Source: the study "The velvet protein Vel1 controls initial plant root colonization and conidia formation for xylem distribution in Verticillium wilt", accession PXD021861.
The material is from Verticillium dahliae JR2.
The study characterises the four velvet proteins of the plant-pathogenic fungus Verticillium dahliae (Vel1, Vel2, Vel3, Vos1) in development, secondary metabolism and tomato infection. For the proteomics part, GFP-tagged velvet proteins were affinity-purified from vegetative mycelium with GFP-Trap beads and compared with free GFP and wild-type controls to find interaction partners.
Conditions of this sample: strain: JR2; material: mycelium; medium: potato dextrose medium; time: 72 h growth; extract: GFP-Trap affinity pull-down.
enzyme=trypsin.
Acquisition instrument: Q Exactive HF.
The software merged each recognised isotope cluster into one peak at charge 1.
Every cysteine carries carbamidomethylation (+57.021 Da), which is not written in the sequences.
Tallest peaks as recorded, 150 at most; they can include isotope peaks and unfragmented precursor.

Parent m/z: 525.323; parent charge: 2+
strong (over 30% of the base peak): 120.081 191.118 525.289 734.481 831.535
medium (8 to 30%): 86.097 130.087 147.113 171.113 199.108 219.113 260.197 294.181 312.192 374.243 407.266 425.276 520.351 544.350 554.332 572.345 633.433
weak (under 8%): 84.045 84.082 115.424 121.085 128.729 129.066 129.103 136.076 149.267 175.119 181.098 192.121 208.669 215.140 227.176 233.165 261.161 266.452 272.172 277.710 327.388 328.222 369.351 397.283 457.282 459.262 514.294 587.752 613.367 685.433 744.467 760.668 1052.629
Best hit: AFPTLLFIK, probability 99%
PTMs: none
Monoisotopic mass: 1048.6321 Da
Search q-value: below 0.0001
From protein: Thioredoxin domain-containing protein (BJF96_g2361, A0A2J8D335)
Residues: 328-336
Measured neutral mass: 1048.631 Da
Order taken from the database: A1-F2
Annotated peaks: 831.535 [y7], 120.081 [immonium F], 191.118 [a2], 734.481 [y6], 572.345 [int PTLLF], 633.433 [y5], 147.113 [y1], 425.276 [int PTLL], 86.097 [immonium L/I], 199.108 [int PT], 407.266 [y3], 312.192 [int PTL], 171.113 [int PT-CO], 260.197 [y2], 294.181 [int PTL-H2O], 219.113 [b2], 520.351 [y4], 374.243 [int LLF], 130.087 [y1-NH3], 181.098 [int PT-H2O], 129.103 [y1-H2O], 328.222 [int TLL], 84.082 [immonium K-NH3], 215.140 [int TL], 227.176 [int LL], 459.262 [int FPTL], 261.161 [int LF], 121.085 [immonium F iso1], 192.121 [a2 iso1], 685.433 [int PTLLFI], 233.165 [int LF-CO]